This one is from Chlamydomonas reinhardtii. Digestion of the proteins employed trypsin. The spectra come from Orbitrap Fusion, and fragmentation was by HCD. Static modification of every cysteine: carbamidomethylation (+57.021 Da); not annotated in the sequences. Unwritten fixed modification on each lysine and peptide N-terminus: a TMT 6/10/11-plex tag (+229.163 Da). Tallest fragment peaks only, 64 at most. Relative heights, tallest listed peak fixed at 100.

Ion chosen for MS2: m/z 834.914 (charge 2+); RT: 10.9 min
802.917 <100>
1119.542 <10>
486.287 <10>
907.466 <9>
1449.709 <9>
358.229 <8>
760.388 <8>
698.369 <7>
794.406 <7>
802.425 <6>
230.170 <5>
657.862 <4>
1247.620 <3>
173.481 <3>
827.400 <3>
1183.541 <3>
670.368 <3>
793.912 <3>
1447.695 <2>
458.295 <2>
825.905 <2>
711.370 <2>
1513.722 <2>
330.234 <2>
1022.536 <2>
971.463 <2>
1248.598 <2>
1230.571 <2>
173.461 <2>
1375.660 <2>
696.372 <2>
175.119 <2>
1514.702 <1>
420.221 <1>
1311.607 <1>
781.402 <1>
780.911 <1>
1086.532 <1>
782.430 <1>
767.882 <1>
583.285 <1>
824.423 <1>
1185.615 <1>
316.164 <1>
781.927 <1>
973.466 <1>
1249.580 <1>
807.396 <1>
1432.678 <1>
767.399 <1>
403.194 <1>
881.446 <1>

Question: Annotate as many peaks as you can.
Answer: 175.119 y1 | 420.221 y4 | 583.285 y5 | 696.372 y6 | 824.423 y7 | 971.463 y8 | 1183.541 y10 | 1311.607 y11 | 358.229 b1 | 486.287 b2 | 698.369 b4 | 973.466 b6 | 1086.532 b7 | 316.164 y3-NH3 | 403.194 y4-NH3 | 807.396 y7-NH3 | 907.466 y8-CH4SO | 1119.542 y10-CH4SO | 781.402 b5-CH4SO | 827.400 b5-H2O | 1185.615 b8-CH4SO | 330.234 a1 | 458.295 a2 | 802.917 precursor-CH4SO^2 | 825.905 precursor-H2O^2 | 230.170 tag ion

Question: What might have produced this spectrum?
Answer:
- QQPDM(ox)QLYSTGR: 99%

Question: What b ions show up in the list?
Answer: b1, b2, b4, b6 and b7.

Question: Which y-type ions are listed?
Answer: y1, y4, y5, y6, y7, y8, y10 and y11.

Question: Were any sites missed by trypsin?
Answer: It has none.

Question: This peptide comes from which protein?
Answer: Protein-tyrosine sulfotransferase (CHLRE_09g390350v5, A0A2K3DDK1), residues 432 to 443.